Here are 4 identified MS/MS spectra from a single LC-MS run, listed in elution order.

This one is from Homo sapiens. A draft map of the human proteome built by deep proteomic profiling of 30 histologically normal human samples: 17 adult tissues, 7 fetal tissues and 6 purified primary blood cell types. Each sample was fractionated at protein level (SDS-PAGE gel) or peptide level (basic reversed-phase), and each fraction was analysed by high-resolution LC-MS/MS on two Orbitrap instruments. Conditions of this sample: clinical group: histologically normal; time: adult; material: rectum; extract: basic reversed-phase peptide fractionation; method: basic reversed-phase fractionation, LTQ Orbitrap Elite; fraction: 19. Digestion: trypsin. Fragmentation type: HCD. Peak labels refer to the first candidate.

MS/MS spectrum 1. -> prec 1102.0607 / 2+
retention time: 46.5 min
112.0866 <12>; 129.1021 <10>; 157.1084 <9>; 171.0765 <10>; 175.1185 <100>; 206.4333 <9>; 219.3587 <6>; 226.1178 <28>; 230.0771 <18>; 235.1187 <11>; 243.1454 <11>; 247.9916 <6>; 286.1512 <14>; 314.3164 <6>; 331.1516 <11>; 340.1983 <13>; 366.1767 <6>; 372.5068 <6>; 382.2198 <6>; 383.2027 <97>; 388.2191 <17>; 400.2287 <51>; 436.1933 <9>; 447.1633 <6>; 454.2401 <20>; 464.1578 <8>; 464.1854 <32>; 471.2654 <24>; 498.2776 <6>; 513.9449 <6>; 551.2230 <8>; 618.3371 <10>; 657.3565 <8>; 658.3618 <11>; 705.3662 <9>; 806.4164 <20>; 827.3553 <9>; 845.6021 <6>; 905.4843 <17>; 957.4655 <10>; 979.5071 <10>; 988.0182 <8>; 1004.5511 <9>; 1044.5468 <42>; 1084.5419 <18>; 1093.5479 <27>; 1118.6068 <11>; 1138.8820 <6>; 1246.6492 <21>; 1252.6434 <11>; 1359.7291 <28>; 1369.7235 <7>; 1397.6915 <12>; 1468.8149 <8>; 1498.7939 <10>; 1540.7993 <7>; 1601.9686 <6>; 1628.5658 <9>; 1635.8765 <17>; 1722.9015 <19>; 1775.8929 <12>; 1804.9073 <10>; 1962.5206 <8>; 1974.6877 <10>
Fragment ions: 175.1185 is y1, 383.2027 is y3-17, 400.2287 is y3, 1044.5468 is y18^2, 464.1854 is b4, 1359.7291 is y12, 226.1178 is internal PQ, 1093.5479 is precursor-17^2, 471.2654 is y4, 1246.6492 is y11, 454.2401 is y4-17, 806.4164 is y7, 1722.9015 is y15-17, 230.0771 is b2, 905.4843 is y8, 1635.8765 is y14-17, 286.1512 is y2-17, 112.0866 is R-17 immonium, 1397.6915 is b12, 1118.6068 is y10, 235.1187 is internal PH, 957.4655 is b8, 618.3371 is y5, 1498.7939 is y13-17, 827.3553 is b7-17, 157.1084 is y1-18, 436.1933 is a4, 705.3662 is y6, 1004.5511 is y9, 551.2230 is b5, 382.2198 is y3-18, 447.1633 is b4-17
Candidate: DNPHSHRIQNVVTSFAPQR
Posterior probability: 0.99
Also possible: nothing close
Error: +1.2 ppm; Backbone bonds with an ion: 15 of 18; Protein match: Laminin subunit beta-2 (LAMB2, P55268)

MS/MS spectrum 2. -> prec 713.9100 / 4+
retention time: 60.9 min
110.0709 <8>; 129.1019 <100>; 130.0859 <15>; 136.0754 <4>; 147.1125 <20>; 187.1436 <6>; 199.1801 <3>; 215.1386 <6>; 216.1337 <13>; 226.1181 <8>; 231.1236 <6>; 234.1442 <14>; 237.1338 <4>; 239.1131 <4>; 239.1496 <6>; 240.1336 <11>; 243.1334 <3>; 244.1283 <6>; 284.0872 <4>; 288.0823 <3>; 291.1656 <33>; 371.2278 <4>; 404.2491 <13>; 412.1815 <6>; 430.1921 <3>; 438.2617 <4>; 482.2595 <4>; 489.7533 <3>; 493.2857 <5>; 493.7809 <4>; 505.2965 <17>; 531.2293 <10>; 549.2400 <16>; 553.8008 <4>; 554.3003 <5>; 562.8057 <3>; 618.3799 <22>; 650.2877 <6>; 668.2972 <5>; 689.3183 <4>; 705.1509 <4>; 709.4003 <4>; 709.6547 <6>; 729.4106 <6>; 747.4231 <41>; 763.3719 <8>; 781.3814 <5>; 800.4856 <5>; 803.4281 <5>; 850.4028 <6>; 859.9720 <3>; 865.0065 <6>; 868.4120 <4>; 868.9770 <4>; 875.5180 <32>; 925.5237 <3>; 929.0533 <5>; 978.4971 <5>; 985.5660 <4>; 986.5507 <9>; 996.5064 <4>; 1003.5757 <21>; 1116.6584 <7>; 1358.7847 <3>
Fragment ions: 129.1019 is y1-18, 747.4231 is y7, 291.1656 is y3, 875.5180 is y8, 618.3799 is y6, 1003.5757 is y9, 147.1125 is y1, 505.2965 is y5, 549.2400 is b5-18, 130.0859 is y1-17, 234.1442 is y2, 404.2491 is y4, 216.1337 is y2-18, 986.5507 is y9-17, 110.0709 is H immonium, 763.3719 is b7-18, 1116.6584 is y10, 412.1815 is b4-18, 187.1436 is internal TL-28, 215.1386 is internal TL, 709.6547 is precursor-17^4, 650.2877 is b6-18, 244.1283 is internal DK, 850.4028 is b8-18, 865.0065 is y15^2, 729.4106 is y7-18, 800.4856 is y14^2, 929.0533 is y16^2, 781.3814 is b7, 554.3003 is b10-18^2 iso1, 803.4281 is b14-18^2, 668.2972 is b6, 493.2857 is y9-18^2, 978.4971 is b9-18, 709.4003 is precursor-18^4, 868.4120 is b8, 284.0872 is b3-18, 371.2278 is internal KEL, 493.7809 is y9-17^2, 239.1131 is internal HT, 868.9770 is b15^2, 553.8008 is b10-18^2, 996.5064 is b9, 438.2617 is y8^2, 985.5660 is y9-18, 430.1921 is b4, 243.1334 is internal EL, 859.9720 is b15-18^2, 562.8057 is b10^2, 1358.7847 is y12, 489.7533 is b9-18^2, 925.5237 is b16^2
Candidate: EGDKHTLSKKELKELIQKELTIGSK
Posterior probability: 0.99
Also possible: nothing close
Error: +3.2 ppm; Backbone bonds with an ion: 18 of 24; Protein match: Protein S100-A6 (S100A6, P06703)

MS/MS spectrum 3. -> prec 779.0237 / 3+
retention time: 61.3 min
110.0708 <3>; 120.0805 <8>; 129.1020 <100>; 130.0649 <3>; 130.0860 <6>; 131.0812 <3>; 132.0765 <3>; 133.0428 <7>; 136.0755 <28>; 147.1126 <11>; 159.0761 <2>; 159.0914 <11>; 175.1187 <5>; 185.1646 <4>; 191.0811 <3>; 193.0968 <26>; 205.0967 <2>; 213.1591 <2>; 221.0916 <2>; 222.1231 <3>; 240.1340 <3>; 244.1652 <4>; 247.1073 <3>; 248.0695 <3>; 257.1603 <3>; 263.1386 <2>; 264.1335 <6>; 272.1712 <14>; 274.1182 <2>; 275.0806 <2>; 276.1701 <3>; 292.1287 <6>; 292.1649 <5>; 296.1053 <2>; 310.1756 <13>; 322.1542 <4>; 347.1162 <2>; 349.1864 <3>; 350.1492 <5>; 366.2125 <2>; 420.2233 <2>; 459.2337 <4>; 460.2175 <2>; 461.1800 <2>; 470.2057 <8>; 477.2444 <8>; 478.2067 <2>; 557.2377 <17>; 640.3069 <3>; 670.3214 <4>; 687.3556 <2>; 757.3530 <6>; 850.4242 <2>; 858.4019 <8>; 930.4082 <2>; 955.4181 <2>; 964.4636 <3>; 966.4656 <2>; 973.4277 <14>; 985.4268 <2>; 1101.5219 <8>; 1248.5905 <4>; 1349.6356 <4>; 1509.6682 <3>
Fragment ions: 129.1020 is y1-18, 136.0755 is Y immonium, 193.0968 is a2, 557.2377 is y4, 973.4277 is y8, 310.1756 is y2, 147.1126 is y1, 159.0914 is W immonium, 858.4019 is y7, 477.2444 is b4, 1101.5219 is y9, 120.0805 is F immonium, 470.2057 is y3, 133.0428 is C(cam) immonium, 292.1287 is internal QY, 757.3530 is y6, 130.0860 is y1-17, 264.1335 is internal QY-28, 292.1649 is y2-18, 350.1492 is internal YW, 1349.6356 is y11, 1248.5905 is y10, 459.2337 is b4-18, 322.1542 is internal YW-28, 670.3214 is y5, 1509.6682 is y12, 640.3069 is b5, 276.1701 is internal FK, 349.1864 is b3, 248.0695 is internal SC[+57.0215], 257.1603 is internal KQ, 420.2233 is internal YKQ, 347.1162 is internal WC[+57.0215], 985.4268 is y15-17^2, 221.0916 is b2, 478.2067 is internal QYW, 955.4181 is y8-18, 460.2175 is b4-17
Candidate: GYKQYWC[+57.0215]TFKDTSISC[+57.0215]YK
Posterior probability: 0.99
Also possible: nothing close
Error: +1.9 ppm; Backbone bonds with an ion: 16 of 17; Protein match: Fermitin family homolog 2 (FERMT2, Q96AC1)

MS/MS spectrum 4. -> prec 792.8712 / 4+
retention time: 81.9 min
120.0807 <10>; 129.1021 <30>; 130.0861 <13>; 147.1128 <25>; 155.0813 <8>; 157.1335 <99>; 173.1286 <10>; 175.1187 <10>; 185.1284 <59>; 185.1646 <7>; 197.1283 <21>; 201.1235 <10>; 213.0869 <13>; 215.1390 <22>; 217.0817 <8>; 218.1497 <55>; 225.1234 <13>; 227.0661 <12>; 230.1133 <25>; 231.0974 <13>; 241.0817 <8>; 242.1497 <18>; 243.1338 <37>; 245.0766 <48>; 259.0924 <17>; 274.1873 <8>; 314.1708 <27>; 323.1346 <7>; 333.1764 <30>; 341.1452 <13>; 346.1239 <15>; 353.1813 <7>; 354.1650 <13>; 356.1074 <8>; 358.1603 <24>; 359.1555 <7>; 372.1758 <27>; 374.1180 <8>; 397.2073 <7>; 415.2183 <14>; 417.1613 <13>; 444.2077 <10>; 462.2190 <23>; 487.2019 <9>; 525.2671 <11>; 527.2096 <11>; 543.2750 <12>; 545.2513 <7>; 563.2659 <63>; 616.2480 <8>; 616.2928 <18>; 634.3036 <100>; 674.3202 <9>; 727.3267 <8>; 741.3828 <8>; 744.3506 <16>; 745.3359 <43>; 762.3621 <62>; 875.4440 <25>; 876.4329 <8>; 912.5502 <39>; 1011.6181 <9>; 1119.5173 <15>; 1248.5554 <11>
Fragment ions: 634.3036 is y6, 157.1335 is a2, 563.2659 is y5, 762.3621 is y7, 185.1284 is b2, 218.1497 is y2, 245.0766 is internal ED, 745.3359 is y7-17, 243.1338 is internal LE, 333.1764 is y3, 129.1021 is y1-18, 314.1708 is b3, 372.1758 is internal LEE, 147.1128 is y1, 230.1133 is internal TQ, 875.4440 is y8, 358.1603 is internal LED, 462.2190 is y4, 215.1390 is internal LE-28, 242.1497 is internal QL, 616.2928 is y6-18, 259.0924 is internal EE, 744.3506 is y7-18, 1119.5173 is y10, 346.1239 is internal TED, 415.2183 is b4, 231.0974 is internal ET, 225.1234 is internal LE-18, 417.1613 is internal ATED, 213.0869 is internal ET-18, 341.1452 is internal ETQ-18, 130.0861 is y1-17, 354.1650 is internal LEE-18, 227.0661 is internal ED-18, 543.2750 is b5, 525.2671 is b5-18, 1248.5554 is y11, 201.1235 is y2-17, 444.2077 is y4-18, 487.2019 is internal ELED, 674.3202 is b6, 374.1180 is internal EDE, 217.0817 is internal ED-28, 241.0817 is internal EE-18, 356.1074 is internal EDE-18, 397.2073 is b4-18, 359.1555 is internal ETQ, 545.2513 is y5-18
Candidate: ALETQMEEM[+15.9949]KTQLEELEDELQATEDAK
Posterior probability: 0.90
Also possible: ALETQM[+15.9949]EEMKTQLEELEDELQATEDAK (0.10)
Error: +5.8 ppm; Backbone bonds with an ion: 15 of 26; Protein match: Myosin-11 (MYH11, P35749)